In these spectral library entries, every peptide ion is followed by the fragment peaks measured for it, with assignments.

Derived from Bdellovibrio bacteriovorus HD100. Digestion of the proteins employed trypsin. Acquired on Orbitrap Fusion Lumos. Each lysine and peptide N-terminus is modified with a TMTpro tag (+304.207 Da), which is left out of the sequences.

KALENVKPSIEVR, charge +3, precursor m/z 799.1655
226.810 = 5
226.826 = 30
230.170 = 18
232.176 = 2
233.181 = 4
257.160 = 2 = y2-NH3
264.034 = 2
274.168 = 3
274.187 = 51 = y2
305.214 = 10 = whole tag
322.242 = 2
369.262 = 4 = b1(2+)
388.288 = 5
391.282 = 2
403.229 = 4 = y3
404.779 = 6 = b2(2+)
447.324 = 5
451.320 = 2
461.321 = 9 = b3(2+)
511.844 = 3
525.843 = 11 = b4(2+)
566.036 = 6
566.852 = 7 = y7(2+)
580.395 = 2
582.397 = 3
582.864 = 13 = b5(2+)
583.358 = 2
603.344 = 4 = y5
616.385 = 4 = y8(2+)
618.397 = 4
632.399 = 5 = b6(2+)
646.413 = 3
665.083 = 2
673.408 = 9 = y9(2+)
683.368 = 6 = y6-NH3
700.397 = 67 = y6
737.513 = 17 = b1
793.163 = 9 = precursor-H2O(3+)
793.492 = 39 = precursor-NH3(3+)
808.552 = 4 = b2
829.991 = 5 = y12(2+)
834.551 = 6
848.049 = 5
848.548 = 38 = b7(2+)
859.520 = 3
894.555 = 3
921.635 = 5 = b3
940.597 = 4 = b9(2+)
959.589 = 3
967.583 = 3
969.081 = 3
983.134 = 2
996.597 = 2
997.137 = 3 = b10(2+)
1046.141 = 10
1050.676 = 11 = b4
1061.654 = 30 = b11(2+)
1074.644 = 5
1082.159 = 8
1083.663 = 27
1117.679 = 100
1132.697 = 22 = y7
1231.764 = 8 = y8
1263.786 = 8 = b6
1280.822 = 3
1345.807 = 12 = y9
1348.503 = 2
1436.752 = 2
1442.755 = 2
1474.846 = 10 = y10
1534.961 = 4
1536.947 = 3
1537.966 = 5
1538.973 = 5
1540.967 = 6
1587.931 = 6 = y11
1658.968 = 15 = y12
1961.170 = 2
1964.172 = 2
1966.190 = 3
1995.148 = 2
2073.203 = 17
2077.208 = 12
2079.244 = 16
2081.240 = 13
2083.250 = 19
2085.241 = 28
2101.207 = 4
2106.226 = 2
2107.220 = 4
2108.198 = 2
2109.231 = 3
2113.207 = 3
2246.667 = 2
Match confidence: 0.99

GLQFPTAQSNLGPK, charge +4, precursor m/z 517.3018
120.080 = 34 = immonium F
136.075 = 27
216.097 = 2
219.111 = 2
221.084 = 9
225.043 = 11
226.821 = 31
230.170 = 5
239.094 = 21
252.160 = 2
274.690 = 9 = y2(2+)
295.103 = 5
300.687 = 9
305.214 = 14 = whole tag
319.171 = 15
355.069 = 4
362.235 = 16 = b1
370.715 = 4
376.288 = 14
379.721 = 3
390.303 = 4
404.282 = 100
406.262 = 7
418.297 = 13
432.255 = 8
451.319 = 28 = y1
465.281 = 7
475.319 = 9 = b2
489.371 = 11
493.275 = 39
546.297 = 15
548.371 = 14 = y2
555.356 = 7
564.349 = 8
564.404 = 12
592.344 = 42
603.377 = 19 = b3
605.394 = 9 = y3
631.323 = 3
647.344 = 20
697.930 = 3
712.418 = 6
739.411 = 17
740.417 = 22
750.446 = 9 = b4
792.517 = 3
793.393 = 4
810.407 = 16
811.411 = 20
855.491 = 5
873.496 = 3
887.781 = 3
940.463 = 4
958.481 = 6
1332.097 = 2
1440.669 = 3
1628.513 = 3
1922.046 = 3
Match confidence: 0.99